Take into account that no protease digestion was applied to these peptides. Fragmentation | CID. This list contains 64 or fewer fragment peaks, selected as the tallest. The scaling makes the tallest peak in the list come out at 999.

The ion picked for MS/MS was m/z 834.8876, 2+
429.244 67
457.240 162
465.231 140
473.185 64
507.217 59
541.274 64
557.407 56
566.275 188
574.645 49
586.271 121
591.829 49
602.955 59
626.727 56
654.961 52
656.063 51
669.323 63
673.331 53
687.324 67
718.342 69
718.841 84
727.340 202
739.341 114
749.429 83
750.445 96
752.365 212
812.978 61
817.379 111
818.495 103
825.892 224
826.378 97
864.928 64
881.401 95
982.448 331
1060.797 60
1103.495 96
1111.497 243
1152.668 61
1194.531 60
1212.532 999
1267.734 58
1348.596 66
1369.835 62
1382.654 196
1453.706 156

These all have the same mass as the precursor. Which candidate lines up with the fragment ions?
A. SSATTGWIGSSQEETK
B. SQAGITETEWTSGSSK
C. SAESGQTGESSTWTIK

B, that is, SQAGITETEWTSGSSK.

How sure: 0.99
Peak identities:
y5	465.231
y6	566.275
y7	752.365
y8	881.401
y9	982.448
y10	1111.497
y11	1212.532
y13	1382.654
y14	1453.706
y14 2+	727.340
b5	457.240
b7	687.324
b10	1103.495
b13	1348.596
y11-H2O	1194.531
y14-H2O 2+	718.342
y14-NH3 2+	718.841
b7-H2O	669.323
a5	429.244
parent-H2O 2+	825.892
parent-NH3 2+	826.378